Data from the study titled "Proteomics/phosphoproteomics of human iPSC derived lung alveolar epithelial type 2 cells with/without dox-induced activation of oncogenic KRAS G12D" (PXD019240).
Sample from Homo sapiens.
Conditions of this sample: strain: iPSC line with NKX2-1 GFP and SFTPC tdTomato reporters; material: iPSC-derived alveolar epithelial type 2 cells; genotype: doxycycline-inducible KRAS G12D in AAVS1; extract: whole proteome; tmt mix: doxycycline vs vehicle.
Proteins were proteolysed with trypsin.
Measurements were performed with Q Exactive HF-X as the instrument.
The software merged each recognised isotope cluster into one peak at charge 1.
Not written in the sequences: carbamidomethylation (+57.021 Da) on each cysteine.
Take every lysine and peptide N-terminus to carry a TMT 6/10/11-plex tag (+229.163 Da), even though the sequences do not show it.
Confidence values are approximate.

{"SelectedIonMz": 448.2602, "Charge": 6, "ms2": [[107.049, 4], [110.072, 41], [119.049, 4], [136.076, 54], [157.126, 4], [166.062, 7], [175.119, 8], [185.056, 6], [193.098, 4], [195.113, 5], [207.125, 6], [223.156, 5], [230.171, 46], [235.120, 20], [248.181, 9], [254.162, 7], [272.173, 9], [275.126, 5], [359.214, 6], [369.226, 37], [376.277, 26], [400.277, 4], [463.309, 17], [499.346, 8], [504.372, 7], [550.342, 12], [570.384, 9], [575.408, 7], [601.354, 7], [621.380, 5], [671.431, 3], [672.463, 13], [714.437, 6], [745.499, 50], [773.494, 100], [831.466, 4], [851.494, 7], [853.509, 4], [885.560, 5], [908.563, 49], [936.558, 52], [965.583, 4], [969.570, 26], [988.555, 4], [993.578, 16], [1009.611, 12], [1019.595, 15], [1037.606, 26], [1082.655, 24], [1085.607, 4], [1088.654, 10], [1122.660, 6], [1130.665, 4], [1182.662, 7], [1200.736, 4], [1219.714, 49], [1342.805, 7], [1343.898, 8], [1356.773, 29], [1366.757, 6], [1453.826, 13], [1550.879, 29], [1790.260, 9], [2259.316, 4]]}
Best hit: EGKYTPPPHHIGKGEPRP
How sure: very strong
Calculated monoisotopic mass: 2683.5167 Da
Intensity explained: 72%
Backbone bonds with an ion: 12 of 17
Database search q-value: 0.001
Protein's organism: Homo sapiens
Measured neutral mass: 2683.518 Da
Order not shown by the fragments: G2-K3, G12-E15, R17-P18
Fragment assignments:
mz,ion
272.173,y2
369.226,y3
969.570,y7
1082.655,y8
1219.714,y9
1356.773,y10
1453.826,y11
1550.879,y12
359.214,b1
773.494,b3
936.558,b4
1037.606,b5
254.162,y2-H2O
601.354,y9-H2O++
1019.595,b5-H2O
745.499,a3
908.563,a4
1009.611,a5
195.113,internal-PP
207.125,internal-PH-CO
235.120,internal-PH
275.126,internal-HH
110.072,immonium H
136.076,immonium Y
230.171,intact tag